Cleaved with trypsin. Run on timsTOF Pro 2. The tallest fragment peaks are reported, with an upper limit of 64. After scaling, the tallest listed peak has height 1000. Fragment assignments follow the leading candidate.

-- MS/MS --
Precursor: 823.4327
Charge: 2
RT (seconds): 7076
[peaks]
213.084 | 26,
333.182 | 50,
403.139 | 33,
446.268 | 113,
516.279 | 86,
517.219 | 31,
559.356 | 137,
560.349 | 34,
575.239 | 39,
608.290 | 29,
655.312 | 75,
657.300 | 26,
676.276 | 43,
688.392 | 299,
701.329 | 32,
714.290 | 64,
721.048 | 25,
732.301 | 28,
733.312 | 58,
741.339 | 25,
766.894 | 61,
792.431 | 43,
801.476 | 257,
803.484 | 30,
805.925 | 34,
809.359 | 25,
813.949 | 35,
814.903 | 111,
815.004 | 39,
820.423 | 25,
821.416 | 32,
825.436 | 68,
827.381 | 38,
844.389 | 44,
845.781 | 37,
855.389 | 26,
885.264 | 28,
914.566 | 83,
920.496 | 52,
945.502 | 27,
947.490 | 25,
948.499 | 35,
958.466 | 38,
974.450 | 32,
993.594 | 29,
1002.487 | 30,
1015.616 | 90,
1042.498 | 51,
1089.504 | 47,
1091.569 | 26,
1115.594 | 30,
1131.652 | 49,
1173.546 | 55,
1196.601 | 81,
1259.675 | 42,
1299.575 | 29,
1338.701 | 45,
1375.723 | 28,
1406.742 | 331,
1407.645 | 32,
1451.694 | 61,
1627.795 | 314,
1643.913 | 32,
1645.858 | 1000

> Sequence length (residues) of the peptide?
Its length is 15 residues.

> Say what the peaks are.
y3 +ASR	333.182
y4 +L	446.268
y5 +I	559.356
y6 +E	688.392
y7 +I	801.476
y8 +L	914.566
y9 +T	1015.616
y11 +ED	1259.675
y14^2+ +GTD	766.894
b7	732.301
b9 +LI	958.466
b7-H2O	714.290
b8-H2O	827.381
precursor-NH3^2+	814.903
precursor	1645.858

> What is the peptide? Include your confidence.
LGTDEDTLIEILASR
Confidence: 99%
Close rivals: -